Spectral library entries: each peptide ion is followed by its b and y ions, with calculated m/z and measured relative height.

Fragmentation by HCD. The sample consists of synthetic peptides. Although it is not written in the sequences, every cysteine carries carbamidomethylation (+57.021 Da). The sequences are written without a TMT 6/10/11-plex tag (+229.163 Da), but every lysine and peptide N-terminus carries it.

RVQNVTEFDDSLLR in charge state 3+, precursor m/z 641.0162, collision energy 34
175.119 → 609 (y1)
193.639 → 70 (b1^2+)
243.174 → 20 (b2^2+)
288.203 → 70 (y2)
307.203 → 80 (b3^2+)
364.224 → 420 (b4^2+)
386.271 → 30 (b1)
401.287 → 50 (y3)
413.758 → 300 (b5^2+)
433.224 → 20 (y7^2+)
464.282 → 320 (b6^2+)
485.340 → 50 (b2)
488.319 → 879 (y4)
528.804 → 639 (b7^2+)
602.338 → 150 (b8^2+)
603.346 → 519 (y5)
613.398 → 30 (b3)
659.851 → 729 (b9^2+)
717.365 → 999 (b10^2+)
718.373 → 420 (y6)
727.441 → 70 (b4)
760.881 → 480 (b11^2+)
817.423 → 160 (b12^2+)
826.510 → 40 (b5)
865.441 → 340 (y7)
873.965 → 60 (b13^2+)
927.557 → 20 (b6)
994.484 → 180 (y8)
1056.600 → 30 (b7)
1095.532 → 240 (y9)
1194.600 → 30 (y10)
1308.643 → 10 (y11)

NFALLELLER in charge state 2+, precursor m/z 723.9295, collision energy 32
175.119 → 999 (y1)
344.213 → 420 (b1)
417.246 → 90 (y3)
491.282 → 240 (b2)
530.330 → 450 (y4)
562.319 → 350 (b3)
659.372 → 120 (y5)
675.403 → 440 (b4)
772.456 → 140 (y6)
788.487 → 420 (b5)
885.540 → 160 (y7)
917.529 → 929 (b6)
956.578 → 290 (y8)
1030.613 → 430 (b7)
1103.646 → 350 (y9)
1143.698 → 170 (b8)
1272.740 → 240 (b9)

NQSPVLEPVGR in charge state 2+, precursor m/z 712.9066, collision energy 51
175.119 → 709 (y1)
232.140 → 240 (y2)
331.209 → 60 (y3)
344.213 → 999 (b1)
428.262 → 789 (y4)
472.272 → 699 (b2)
557.304 → 40 (y5)
559.304 → 869 (b3)
656.357 → 100 (b4)
670.388 → 50 (y6)
755.425 → 390 (b5)
769.457 → 30 (y7)
866.509 → 70 (y8)
868.509 → 80 (b6)
997.552 → 20 (b7)

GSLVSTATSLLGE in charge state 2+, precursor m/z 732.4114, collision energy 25
148.060 → 285 (y1)
205.082 → 428 (y2)
318.166 → 999 (y3)
431.250 → 214 (y4)
487.308 → 71 (b3)
518.282 → 143 (y5)
586.376 → 642 (b4)
619.330 → 143 (y6)
673.408 → 285 (b5)
774.456 → 285 (b6)
845.493 → 571 (b7)
946.541 → 428 (b8)
1033.573 → 642 (b9)
1146.657 → 856 (b10)
1259.741 → 71 (b11)

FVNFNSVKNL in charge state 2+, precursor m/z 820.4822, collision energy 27
377.239 → 868 (b1)
476.307 → 762 (b2)
590.350 → 315 (b3)
603.403 → 421 (y3)
697.913 → 999 (b8^2+)
702.471 → 105 (y4)
737.418 → 315 (b4)
754.935 → 841 (b9^2+)
789.503 → 263 (y5)
851.461 → 210 (b5)
903.546 → 315 (y6)
938.493 → 105 (b6)
1037.562 → 210 (b7)
1050.615 → 184 (y7)
1164.657 → 368 (y8)
1263.726 → 342 (y9)

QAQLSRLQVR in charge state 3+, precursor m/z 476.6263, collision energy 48
175.119 → 999 (y1)
274.187 → 170 (y2)
358.229 → 999 (b1)
402.246 → 170 (y3)
429.266 → 789 (b2)
457.274 → 220 (b6^2+)
513.817 → 50 (b7^2+)
515.330 → 320 (y4)
535.825 → 30 (y9^2+)
557.324 → 460 (b3)
577.846 → 40 (b8^2+)
627.380 → 40 (b9^2+)
670.409 → 110 (b4)
757.441 → 60 (b5)
1070.643 → 30 (y9)

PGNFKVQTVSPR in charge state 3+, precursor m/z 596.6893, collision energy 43
175.119 → 774 (y1)
272.172 → 569 (y2)
359.204 → 344 (y3)
384.244 → 183 (b2)
458.272 → 215 (y4)
498.287 → 516 (b3)
501.810 → 999 (b5^2+)
551.345 → 473 (b6^2+)
559.320 → 258 (y5)
572.356 → 64 (y8^2+)
615.374 → 612 (b7^2+)
645.356 → 183 (b4)
645.890 → 64 (y9^2+)
665.898 → 376 (b8^2+)
687.378 → 258 (y6)
702.912 → 75 (y10^2+)
715.432 → 118 (b9^2+)
731.422 → 129 (y11^2+)
758.948 → 75 (b10^2+)
786.447 → 290 (y7)
807.474 → 161 (b11^2+)
1002.614 → 21 (b5)
1143.705 → 32 (y8)
1290.773 → 32 (y9)
1461.838 → 75 (y11)

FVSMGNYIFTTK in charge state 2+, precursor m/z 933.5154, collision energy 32
376.276 → 999 (y1)
377.239 → 599 (b1)
476.307 → 529 (b2)
477.323 → 350 (y2)
563.339 → 300 (b3)
578.371 → 410 (y3)
694.380 → 260 (b4)
725.440 → 609 (y4)
751.401 → 140 (b5)
838.524 → 270 (y5)
865.444 → 330 (b6)
1001.587 → 140 (y6)
1028.507 → 300 (b7)
1115.630 → 130 (y7)
1141.591 → 210 (b8)
1172.651 → 240 (y8)
1288.660 → 80 (b9)
1390.724 → 160 (y10)
1489.792 → 80 (y11)